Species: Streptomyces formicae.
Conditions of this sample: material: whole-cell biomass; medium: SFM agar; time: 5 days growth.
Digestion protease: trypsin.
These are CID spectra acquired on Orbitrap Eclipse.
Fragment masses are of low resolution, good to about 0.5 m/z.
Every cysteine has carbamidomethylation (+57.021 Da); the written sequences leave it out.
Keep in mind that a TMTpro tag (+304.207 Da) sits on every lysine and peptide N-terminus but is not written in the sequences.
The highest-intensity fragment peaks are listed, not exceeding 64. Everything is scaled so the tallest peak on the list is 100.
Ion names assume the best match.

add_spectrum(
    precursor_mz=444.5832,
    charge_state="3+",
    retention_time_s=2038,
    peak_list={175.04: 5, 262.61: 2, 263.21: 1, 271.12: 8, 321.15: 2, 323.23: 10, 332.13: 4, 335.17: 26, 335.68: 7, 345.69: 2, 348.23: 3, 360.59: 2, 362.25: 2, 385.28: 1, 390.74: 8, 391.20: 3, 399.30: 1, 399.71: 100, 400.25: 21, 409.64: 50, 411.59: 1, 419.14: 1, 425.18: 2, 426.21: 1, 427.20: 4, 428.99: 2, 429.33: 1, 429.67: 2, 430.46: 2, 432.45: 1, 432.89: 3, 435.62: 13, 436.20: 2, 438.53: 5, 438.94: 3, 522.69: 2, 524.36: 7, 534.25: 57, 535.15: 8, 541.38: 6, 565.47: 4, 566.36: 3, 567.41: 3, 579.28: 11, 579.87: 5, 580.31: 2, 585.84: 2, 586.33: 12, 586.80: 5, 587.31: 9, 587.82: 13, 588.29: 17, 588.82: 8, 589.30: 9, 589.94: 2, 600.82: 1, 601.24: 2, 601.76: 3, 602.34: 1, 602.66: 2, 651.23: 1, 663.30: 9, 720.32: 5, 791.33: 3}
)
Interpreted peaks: 175.04 (y1), 541.38 (y4), 271.12 (y4++), 335.17 (y6++), 399.71 (y7++), 362.25 (b1), 534.25 (b3), 663.30 (b4), 720.32 (b5), 791.33 (b6), 579.28 (b9++), 435.62 (b7-H2O++), 535.15 (b3 iso1)
Likeliest peptide: GGDEGAPLRR - firm, 99%
PTMs: only the fixed ones
Elemental formula: C49[13C]7H95N17[15N]2O18
Error: -0.0 ppm
Bonds covered: 6 of 9
Organism: Streptomyces formicae
Order not fixed by the main ion series: G2-D3, P7-R9